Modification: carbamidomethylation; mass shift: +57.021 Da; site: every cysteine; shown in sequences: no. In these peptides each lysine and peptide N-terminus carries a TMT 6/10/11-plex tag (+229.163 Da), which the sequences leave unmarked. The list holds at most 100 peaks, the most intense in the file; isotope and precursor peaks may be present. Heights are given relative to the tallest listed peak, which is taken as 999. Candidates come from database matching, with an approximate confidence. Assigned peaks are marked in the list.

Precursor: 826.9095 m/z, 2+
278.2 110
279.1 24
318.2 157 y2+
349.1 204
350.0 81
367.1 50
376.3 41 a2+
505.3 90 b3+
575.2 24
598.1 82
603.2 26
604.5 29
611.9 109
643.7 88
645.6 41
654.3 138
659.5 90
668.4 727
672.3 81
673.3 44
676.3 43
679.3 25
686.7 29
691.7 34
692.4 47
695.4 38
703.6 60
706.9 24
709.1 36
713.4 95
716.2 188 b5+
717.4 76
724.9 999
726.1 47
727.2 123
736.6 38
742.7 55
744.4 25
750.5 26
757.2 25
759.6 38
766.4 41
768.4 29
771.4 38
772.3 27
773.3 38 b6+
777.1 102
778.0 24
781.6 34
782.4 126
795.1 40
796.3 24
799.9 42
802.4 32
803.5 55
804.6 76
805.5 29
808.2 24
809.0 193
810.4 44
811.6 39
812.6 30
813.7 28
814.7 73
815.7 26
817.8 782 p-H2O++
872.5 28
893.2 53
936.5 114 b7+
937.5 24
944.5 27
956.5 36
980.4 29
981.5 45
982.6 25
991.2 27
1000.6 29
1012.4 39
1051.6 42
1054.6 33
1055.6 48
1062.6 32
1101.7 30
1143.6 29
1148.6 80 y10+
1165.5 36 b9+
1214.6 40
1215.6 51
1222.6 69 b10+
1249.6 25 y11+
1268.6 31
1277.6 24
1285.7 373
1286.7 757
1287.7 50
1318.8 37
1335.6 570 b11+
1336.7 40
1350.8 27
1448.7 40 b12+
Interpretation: SSTPNGYDNGIIW
Probability: 0.99
Molecular formula: C71[13C]4H110N17[15N]O24; Matched intensity: 24%; Cleavages seen: 9 of 12; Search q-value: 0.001; Protein: Fibrinogen gamma chain (Fgg, P02680); Protein's organism: Rattus norvegicus; Neutral mass: 1651.804 Da; Specificity: one end was not made by the enzyme

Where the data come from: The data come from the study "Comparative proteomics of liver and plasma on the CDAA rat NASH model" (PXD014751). The sample under study is from Rattus norvegicus. Experimental condition: strain: Han Wistar (RjHan:WI); time: 12 weeks on diet; diet: CDAA and CSAA animals mixed in one TMT plex. Digestion was done with trypsin. The measurements used Orbitrap Fusion Lumos as the mass spectrometer and CID for fragmentation. Fragment tolerance: 0.5 m/z.